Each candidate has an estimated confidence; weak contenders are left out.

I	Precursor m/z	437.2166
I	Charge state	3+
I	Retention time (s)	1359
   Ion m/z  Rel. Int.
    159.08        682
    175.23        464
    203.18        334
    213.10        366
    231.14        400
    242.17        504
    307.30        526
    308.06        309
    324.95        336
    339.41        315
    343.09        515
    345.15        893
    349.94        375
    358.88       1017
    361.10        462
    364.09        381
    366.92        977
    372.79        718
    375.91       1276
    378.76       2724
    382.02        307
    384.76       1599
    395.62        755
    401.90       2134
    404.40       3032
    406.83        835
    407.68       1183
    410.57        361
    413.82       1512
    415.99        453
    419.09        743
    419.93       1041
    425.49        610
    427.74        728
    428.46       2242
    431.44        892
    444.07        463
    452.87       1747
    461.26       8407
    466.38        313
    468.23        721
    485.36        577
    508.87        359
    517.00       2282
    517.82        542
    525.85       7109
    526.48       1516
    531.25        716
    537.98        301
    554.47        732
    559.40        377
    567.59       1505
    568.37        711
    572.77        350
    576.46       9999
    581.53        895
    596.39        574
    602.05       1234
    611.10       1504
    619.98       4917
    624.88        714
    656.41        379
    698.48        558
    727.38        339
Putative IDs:
- ASTENGHQPRGR, very strong, 99%
PTMs: none | Chemical formula: C51H84N22O19 | Calculated mass: 1308.6283 Da | Explained intensity: 53% | Bond coverage: 8 of 11 | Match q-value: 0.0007 | Protein match: Smoothelin-like protein 2 (SMTNL2, A0ABM5EMZ4) | Taxon: Pogona vitticeps | Measured neutral mass: 1308.628 Da
Fragment assignments:
175.23: y1
485.36: y4
375.91: y6 2+
404.40: y7 2+
461.26: y8 2+
525.85: y9 2+
576.46: y10 2+
384.76: y10 3+
619.98: y11 2+
159.08: b2
517.00: y9-H2O 2+
452.87: b9-H2O 2+ or y8-NH3 2+
431.44: prec-H2O 3+

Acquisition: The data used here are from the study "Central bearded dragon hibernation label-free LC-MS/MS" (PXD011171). Organism: Pogona vitticeps. Digestion of the proteins employed trypsin. These spectra were measured on Orbitrap Fusion Lumos. Expect fragment mass errors of up to 0.5 m/z.